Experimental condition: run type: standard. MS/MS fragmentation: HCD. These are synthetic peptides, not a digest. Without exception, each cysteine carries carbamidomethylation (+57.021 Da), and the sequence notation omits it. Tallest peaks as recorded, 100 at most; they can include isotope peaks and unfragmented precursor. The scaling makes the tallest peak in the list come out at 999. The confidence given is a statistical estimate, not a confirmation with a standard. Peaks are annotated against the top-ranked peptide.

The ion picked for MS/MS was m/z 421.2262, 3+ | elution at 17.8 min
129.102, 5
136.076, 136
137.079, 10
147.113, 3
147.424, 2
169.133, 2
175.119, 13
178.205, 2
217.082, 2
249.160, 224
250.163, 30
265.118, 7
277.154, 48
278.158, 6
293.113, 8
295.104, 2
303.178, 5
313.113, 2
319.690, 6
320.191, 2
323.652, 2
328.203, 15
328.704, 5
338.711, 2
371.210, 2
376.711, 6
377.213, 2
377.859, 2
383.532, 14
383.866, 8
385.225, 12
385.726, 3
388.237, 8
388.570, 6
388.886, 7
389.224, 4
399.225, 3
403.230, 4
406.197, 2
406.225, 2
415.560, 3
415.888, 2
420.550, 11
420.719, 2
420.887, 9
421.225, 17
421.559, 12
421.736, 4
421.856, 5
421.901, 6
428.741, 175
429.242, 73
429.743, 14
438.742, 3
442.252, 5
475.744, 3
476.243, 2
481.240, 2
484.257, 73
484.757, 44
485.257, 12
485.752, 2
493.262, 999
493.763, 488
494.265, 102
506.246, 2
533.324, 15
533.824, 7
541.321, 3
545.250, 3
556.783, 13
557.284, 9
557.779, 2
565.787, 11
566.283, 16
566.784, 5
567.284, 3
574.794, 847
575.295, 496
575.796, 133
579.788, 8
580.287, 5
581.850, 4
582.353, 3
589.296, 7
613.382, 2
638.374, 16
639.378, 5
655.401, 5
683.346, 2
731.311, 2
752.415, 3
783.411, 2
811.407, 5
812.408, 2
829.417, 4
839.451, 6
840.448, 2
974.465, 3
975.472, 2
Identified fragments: Imm-Y 136.076 | Imm-Y 13C 137.079 | y1 175.119 | internal ES 217.082 | a2 249.160 | a2 13C 250.163 | internal YE-CO 265.118 | b2 277.154 | b2 13C 278.158 | internal YE 293.113 | y2 303.178 | y5-NH3²⁺ 319.690 | y5-NH3²⁺ 13C 320.191 | y5²⁺ 328.203 | y5²⁺ 13C 328.704 | y6-NH3²⁺ 376.711 | y6-NH3²⁺ 13C 377.213 | y9³⁺ 383.532 | y9³⁺ 13C 383.866 | y6²⁺ 385.225 | y6²⁺ 13C 385.726 | b3 406.197 | precursor³⁺ 421.225 | precursor³⁺ 13C 421.559 | y7²⁺ 428.741 | y7²⁺ 13C 429.242 | y7²⁺ 13C2 429.743 | y3-NH3 442.252 | y8-H2O²⁺ 484.257 | y8-H2O²⁺ 13C 484.757 | y8-H2O²⁺ 13C2 485.257 | y8²⁺ 493.262 | y8²⁺ 13C 493.763 | y8²⁺ 13C2 494.265 | y4-NH3 541.321 | y9-H2O²⁺ 565.787 | y9-NH3²⁺ 566.283 | y9-NH3²⁺ 13C 566.784 | y9-NH3²⁺ 13C2 567.284 | y9²⁺ 574.794 | y9²⁺ 13C 575.295 | y9²⁺ 13C2 575.796 | y5-NH3 638.374 | y5-NH3 13C 639.378 | y5 655.401 | y6-NH3 752.415 | y7-NH3 839.451 | y7-NH3 13C 840.448
Best match: LYESNPVRQR
Probability: 0.99
Other contenders: none
Monoisotopic mass: 1260.6575 Da | Bonds covered: 7 of 9 | Observed mass: 1260.657 Da | Residues whose order the peaks leave open: P6-R8